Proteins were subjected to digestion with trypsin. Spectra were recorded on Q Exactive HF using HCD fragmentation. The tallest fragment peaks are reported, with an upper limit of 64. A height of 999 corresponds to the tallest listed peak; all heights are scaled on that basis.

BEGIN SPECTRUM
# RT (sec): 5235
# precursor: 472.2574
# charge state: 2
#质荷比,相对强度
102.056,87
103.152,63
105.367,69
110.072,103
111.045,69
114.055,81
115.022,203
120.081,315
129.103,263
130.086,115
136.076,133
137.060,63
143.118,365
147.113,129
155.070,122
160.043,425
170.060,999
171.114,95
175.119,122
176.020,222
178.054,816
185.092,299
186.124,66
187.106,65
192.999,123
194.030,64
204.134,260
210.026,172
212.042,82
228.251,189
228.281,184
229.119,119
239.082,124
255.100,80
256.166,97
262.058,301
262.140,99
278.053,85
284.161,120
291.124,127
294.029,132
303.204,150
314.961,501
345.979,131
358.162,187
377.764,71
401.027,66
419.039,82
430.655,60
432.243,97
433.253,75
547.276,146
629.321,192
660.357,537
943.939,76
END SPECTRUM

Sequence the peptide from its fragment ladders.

Precursor m/z = 472.2574, charge = 2+, neutral mass = 942.500 Da.

Beginning at water plus a proton (19.018), read the y ions from the C-terminus:
y1 147.113: +128.095 = K
y2 204.134: +57.021 = G
y3 303.204: +99.070 = V
y4 432.243: +129.039 = E
y5 547.276: +115.033 = D
y6 660.357: +113.081 = L/I
From the end of the y ladder to the whole peptide (MH+): 283.15 = a gap that may be P + W (this step gives no order)

b ladder (N-terminus first), start = proton (1.007):
b1 114.055: +113.048 = A with the terminal +42.01
b2 185.092: +71.037 = A
b3 284.161: +99.069 = V

For the matched peptide, (ac)-AAVLDEVGK, the calculated mass is 942.502 Da. The masses do not tell L from I, so that choice is not read from the ladders.

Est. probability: 0.99
Labelled peaks: 147.113 is y(1); 204.134 is y(2); 303.204 is y(3); 432.243 is y(4); 547.276 is y(5); 660.357 is y(6); 114.055 is b(1); 185.092 is b(2); 284.161 is b(3); 129.103 is y(1)-H2O; 130.086 is y(1)-NH3; 186.124 is y(2)-H2O; 187.106 is y(2)-NH3; 256.166 is a(3); 358.162 is internal-LDE; 102.056 is imm(E)